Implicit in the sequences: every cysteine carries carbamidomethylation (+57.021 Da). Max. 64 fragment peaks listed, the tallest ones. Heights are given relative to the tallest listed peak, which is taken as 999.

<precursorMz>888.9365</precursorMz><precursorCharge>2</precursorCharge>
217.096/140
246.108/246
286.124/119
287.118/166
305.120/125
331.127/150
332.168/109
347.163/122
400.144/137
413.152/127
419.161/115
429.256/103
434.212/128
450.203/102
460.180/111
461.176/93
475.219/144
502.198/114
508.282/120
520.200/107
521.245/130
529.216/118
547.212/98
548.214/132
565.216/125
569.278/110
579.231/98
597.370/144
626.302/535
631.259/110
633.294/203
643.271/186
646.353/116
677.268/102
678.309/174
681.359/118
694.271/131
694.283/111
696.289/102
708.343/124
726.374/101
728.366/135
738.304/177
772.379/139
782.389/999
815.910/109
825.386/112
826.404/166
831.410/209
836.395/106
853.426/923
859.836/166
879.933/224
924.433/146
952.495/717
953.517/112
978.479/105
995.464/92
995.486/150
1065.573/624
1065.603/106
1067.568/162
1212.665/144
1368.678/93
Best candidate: FSSAGDFLVAGVGQEHR (confident)
Mods: none
Calculated mass: 1775.8591 Da
Intensity explained: 52%
Backbone bonds with an ion: 9 of 16
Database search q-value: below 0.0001
Protein: U3 small nucleolar RNA-interacting protein 2 (Rrp9, Q91WM3)
Position in protein: 429-445
Order not fixed by the main ion series: F1-S3, A4-G5, G11-V12, Q14-R17
Explained peaks: {"y4": 569.278, "y5": 626.302, "y7": 782.389, "y8": 853.426, "y9": 952.495, "y10": 1065.573, "y11": 1212.665, "y14++": 728.366, "b5": 450.203, "b6": 565.216, "b8": 825.386, "b9": 924.433, "b10": 995.486, "y6-NH3": 708.343, "y8-NH3": 836.395, "b2-H2O": 217.096, "b6-H2O": 547.212, "b7-H2O": 694.283, "precursor-H2O++": 879.933, "int. SSA": 246.108, "int. SAGD": 331.127}

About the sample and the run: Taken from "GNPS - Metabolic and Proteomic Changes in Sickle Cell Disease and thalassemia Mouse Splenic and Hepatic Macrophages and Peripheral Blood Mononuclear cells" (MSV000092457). Sample source (organism): Mus musculus. Sample conditions: material: spleen macrophages; health: beta-thalassemia; genotype: Hbbth3/+ (heterozygous beta1/beta2 globin deletion). The peptides result from digestion with trypsin. Tandem mass spectra were obtained on timsTOF Pro 2.